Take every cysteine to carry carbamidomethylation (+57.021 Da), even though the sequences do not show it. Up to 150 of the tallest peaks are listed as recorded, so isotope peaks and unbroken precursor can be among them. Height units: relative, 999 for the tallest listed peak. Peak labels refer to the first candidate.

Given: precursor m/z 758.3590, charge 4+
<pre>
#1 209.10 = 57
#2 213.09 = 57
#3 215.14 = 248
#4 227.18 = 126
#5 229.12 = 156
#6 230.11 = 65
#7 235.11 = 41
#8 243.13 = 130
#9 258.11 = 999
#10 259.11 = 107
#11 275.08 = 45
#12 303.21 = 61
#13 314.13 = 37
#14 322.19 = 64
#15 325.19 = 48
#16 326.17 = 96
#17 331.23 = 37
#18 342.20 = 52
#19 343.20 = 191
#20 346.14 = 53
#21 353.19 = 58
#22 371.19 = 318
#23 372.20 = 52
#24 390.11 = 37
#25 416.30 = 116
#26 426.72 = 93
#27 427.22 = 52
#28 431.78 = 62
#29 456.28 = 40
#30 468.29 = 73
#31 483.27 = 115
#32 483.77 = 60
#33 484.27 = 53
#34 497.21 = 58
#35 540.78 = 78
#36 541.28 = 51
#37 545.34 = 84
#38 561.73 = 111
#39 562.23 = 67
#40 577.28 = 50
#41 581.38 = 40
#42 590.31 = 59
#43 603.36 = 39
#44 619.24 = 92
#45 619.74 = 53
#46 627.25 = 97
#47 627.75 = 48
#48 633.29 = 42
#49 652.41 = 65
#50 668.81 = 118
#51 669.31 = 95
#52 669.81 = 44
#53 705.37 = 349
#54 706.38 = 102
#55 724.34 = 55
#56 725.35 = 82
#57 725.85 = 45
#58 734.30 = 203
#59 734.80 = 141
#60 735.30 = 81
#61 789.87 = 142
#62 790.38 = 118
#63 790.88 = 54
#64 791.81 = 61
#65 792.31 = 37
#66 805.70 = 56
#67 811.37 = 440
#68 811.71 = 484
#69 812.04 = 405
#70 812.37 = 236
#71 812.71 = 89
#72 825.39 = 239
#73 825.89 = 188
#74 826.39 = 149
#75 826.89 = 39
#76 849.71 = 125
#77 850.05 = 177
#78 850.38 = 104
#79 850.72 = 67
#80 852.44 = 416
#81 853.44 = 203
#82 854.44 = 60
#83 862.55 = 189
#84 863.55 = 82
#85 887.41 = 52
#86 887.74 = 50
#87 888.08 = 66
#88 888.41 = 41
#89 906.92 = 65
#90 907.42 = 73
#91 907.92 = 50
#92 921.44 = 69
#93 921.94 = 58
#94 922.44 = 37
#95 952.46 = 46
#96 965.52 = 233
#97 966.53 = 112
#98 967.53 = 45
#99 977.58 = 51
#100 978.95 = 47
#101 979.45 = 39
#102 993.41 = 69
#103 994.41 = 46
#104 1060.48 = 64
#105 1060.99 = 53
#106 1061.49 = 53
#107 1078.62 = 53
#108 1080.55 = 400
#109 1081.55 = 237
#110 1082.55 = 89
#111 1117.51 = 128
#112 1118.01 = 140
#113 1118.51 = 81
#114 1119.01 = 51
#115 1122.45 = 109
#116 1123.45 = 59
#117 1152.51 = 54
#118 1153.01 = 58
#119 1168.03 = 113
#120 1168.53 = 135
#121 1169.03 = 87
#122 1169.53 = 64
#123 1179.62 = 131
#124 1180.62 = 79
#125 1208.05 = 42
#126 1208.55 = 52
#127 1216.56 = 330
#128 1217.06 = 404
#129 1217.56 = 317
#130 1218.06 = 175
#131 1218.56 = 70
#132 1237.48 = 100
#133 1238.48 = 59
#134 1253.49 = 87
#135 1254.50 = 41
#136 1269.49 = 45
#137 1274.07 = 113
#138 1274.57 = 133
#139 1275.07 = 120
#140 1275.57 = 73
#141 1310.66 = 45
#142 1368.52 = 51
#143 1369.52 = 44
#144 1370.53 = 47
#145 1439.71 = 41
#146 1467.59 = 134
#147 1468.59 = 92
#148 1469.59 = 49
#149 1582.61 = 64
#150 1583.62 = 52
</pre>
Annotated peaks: 303.21 -> y2, 416.30 -> y3, 545.34 -> y4, 705.37 -> y5, 353.19 -> y5++, 852.44 -> y6, 426.72 -> y6++, 965.52 -> y7, 483.27 -> y7++, 1080.55 -> y8, 540.78 -> y8++, 1179.62 -> y9, 590.31 -> y9++, 1310.66 -> y10, 921.44 -> y14++, 978.95 -> y15++, 1060.48 -> y16++, 1117.51 -> y17++, 1168.03 -> y18++, 1216.56 -> y19++, 811.37 -> y19+++, 1274.07 -> y20++, 849.71 -> y20+++, 887.41 -> y21+++, 258.11 -> b3, 371.19 -> b4, 1208.05 -> y19-NH3++, 230.11 -> a3, 343.20 -> a4, 213.09 -> internal DP, 215.14 -> internal EI-CO, 227.18 -> internal II, 229.12 -> internal ID, 243.13 -> internal EI, 314.13 -> internal DPT, 326.17 -> internal IDP, 342.20 -> internal IID, 346.14 -> internal MVD, 259.11 -> b3 13C, 372.20 -> b4 13C, 427.22 -> y6++ 13C, 483.77 -> y7++ 13C, 541.28 -> y8++ 13C, 706.38 -> y5 13C, 811.71 -> y19+++ 13C, 812.04 -> y19+++ 13C2, 812.37 -> y19+++ 13C3, 850.05 -> y20+++ 13C, 850.38 -> y20+++ 13C2, 850.72 -> y20+++ 13C3, 853.44 -> y6 13C, 854.44 -> y6 13C2, 887.74 -> y21+++ 13C, 888.08 -> y21+++ 13C2, 888.41 -> y21+++ 13C3, 921.94 -> y14++ 13C, 922.44 -> y14++ 13C2, 966.53 -> y7 13C, 967.53 -> y7 13C2, 979.45 -> y15++ 13C, 1060.99 -> y16++ 13C, 1061.49 -> y16++ 13C2, 1081.55 -> y8 13C, 1082.55 -> y8 13C2, 1118.01 -> y17++ 13C, 1118.51 -> y17++ 13C2, 1119.01 -> y17++ 13C3, 1168.53 -> y18++ 13C, 1169.03 -> y18++ 13C2, 1169.53 -> y18++ 13C3, 1180.62 -> y9 13C, 1208.55 -> y19-NH3++ 13C, 1217.06 -> y19++ 13C, 1217.56 -> y19++ 13C2, 1218.06 -> y19++ 13C3, 1274.57 -> y20++ 13C, 1275.07 -> y20++ 13C2, 1275.57 -> y20++ 13C3
Best match: GAEIIDPTNYDRMDEMVDLFCELRK
P(correct): 99%
Bonds covered: 18 of 24; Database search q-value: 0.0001; Source protein: Phosphate acetyltransferase (pta, C7GFE6); Residues whose order the peaks leave open: G1-E3, R12-E15, R24-K25
Likely interfering peptide: LVAHTGMDAMTHAIEAYVSTANCDFTDPLALHAIK/5 at m/z 757.77, with 331.23 -> y3, 468.29 -> y4, 581.38 -> y5, 652.41 -> y6, 825.39 -> b8, 862.55 -> y8, 977.58 -> y9, 1078.62 -> y10

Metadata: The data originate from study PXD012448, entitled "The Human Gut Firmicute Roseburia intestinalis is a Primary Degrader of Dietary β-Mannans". The analysed material came from Roseburia intestinalis L1-82. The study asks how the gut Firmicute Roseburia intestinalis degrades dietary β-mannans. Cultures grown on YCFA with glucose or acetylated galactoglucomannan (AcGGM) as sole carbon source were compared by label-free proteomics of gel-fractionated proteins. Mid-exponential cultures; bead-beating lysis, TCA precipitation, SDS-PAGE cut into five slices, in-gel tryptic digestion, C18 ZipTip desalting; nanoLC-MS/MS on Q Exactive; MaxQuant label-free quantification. Sample details: strain: L1-82; genome: PRJNA30005; medium: YCFA with 0.5% glucose; time: mid-exponential phase. The protein sample was treated with trypsin for digestion. Acquisition details: instrument Q Exactive, fragmentation HCD.